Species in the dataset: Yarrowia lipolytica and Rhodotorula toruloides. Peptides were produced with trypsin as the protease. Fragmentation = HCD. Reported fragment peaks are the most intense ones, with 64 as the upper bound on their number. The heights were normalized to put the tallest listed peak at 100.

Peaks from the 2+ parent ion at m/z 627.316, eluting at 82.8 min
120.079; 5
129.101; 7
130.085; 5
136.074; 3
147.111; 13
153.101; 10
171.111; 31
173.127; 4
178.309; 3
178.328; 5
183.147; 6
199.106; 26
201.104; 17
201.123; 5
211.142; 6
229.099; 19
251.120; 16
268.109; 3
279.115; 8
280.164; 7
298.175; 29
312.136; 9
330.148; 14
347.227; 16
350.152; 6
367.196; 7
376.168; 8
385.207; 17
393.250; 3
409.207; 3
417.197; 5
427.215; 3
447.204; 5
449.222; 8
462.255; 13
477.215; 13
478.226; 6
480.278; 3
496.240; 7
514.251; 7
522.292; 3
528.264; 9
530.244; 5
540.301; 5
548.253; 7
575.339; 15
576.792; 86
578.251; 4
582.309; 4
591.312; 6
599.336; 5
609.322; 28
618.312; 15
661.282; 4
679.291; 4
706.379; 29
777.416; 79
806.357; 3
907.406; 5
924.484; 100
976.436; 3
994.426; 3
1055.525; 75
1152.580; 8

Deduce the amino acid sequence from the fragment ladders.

Precursor m/z 627.316, charge 2+, neutral mass 1252.617 Da.

From the C-terminus, the y series, with water plus one proton (19.018) as its origin:
y1 147.111: +128.093 = K
y3 347.227: +200.116 = a gap that fits L/I + S, or T + V (order open)
y4 462.255: +115.028 = D
y5 575.339: +113.084 = L/I
y6 706.379: +131.040 = M
y7 777.416: +71.037 = A
y8 924.484: +147.068 = F
y9 1055.525: +131.041 = M
y10 1152.580: +97.055 = P
Mass difference, last y ion to MH+: 101.04 = T

Starting from a proton (1.007), the b series reads from the N-terminus:
b2 199.106: +198.099 = a gap that fits P + T (order open)
b3 330.148: +131.042 = M
b4 477.215: +147.067 = F
b5 548.253: +71.038 = A
b6 679.291: +131.038 = M
b8 907.406: +228.115 = a gap that fits D + L/I, or E + V (order open)
b9 994.426: +87.020 = S
What is left from the last b ion to MH+ less water: 241.19 = a gap that fits K + L/I (order open)

Joining the ladders at b 994.426 and y 147.111: 113.10 = L/I

Sequence matched: TPMFAMLDSLK (theoretical mass 1252.620 Da). Note that the steps do not separate L from I.

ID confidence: high, 99%
Fragment annotation:
- 120.08: Imm-F
- 129.10: y_1-H2O
- 130.09: y_1-NH3
- 147.11: y_1
- 171.11: a_2
- 173.13: internal SL-CO
- 199.11: b_2
- 201.10: internal PM-CO
- 201.12: internal SL
- 229.10: internal PM
- 251.12: internal MF-CO
- 279.12: internal MF
- 312.14: b_3-H2O
- 330.15: b_3
- 347.23: y_3
- 350.15: internal MFA
- 376.17: internal PMF
- 447.20: internal PMFA
- 449.22: a_4
- 462.26: y_4
- 477.22: b_4
- 528.26: y_9^2+
- 530.24: b_5-H2O
- 548.25: b_5
- 575.34: y_5
- 576.79: y_10^2+
- 618.31: precursor-H2O^2+
- 661.28: b_6-H2O
- 679.29: b_6
- 706.38: y_6
- 777.42: y_7
- 907.41: b_8
- 924.48: y_8
- 994.43: b_9
- 1055.53: y_9
- 1152.58: y_10